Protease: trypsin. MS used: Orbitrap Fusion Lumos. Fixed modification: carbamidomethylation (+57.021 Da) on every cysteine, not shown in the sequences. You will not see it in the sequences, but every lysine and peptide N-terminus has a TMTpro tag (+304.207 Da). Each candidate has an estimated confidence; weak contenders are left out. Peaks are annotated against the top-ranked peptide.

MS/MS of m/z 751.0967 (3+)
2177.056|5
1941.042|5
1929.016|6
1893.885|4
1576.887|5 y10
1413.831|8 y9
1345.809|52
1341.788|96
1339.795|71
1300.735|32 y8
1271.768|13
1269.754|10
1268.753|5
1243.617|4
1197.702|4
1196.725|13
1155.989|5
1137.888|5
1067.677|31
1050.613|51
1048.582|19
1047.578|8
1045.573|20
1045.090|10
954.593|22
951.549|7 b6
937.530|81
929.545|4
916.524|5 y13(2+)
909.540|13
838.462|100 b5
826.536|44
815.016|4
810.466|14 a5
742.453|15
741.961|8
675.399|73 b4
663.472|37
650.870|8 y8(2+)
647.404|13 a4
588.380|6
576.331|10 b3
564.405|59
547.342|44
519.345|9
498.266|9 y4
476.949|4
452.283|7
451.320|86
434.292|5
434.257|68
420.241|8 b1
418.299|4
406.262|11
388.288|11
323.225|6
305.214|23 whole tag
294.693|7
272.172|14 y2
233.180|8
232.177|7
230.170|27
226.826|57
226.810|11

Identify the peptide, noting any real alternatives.
DGVVYLPCIKPEPR (99%)
Probably co-isolated: ELQYVLK/2 at m/z 750.97, with y1 at 451.320, b2 at 547.342, y2 at 564.405, y3 at 663.472, y4 at 826.536, b5 at 937.530, y5 at 954.593, b6 at 1050.613, y6 at 1067.677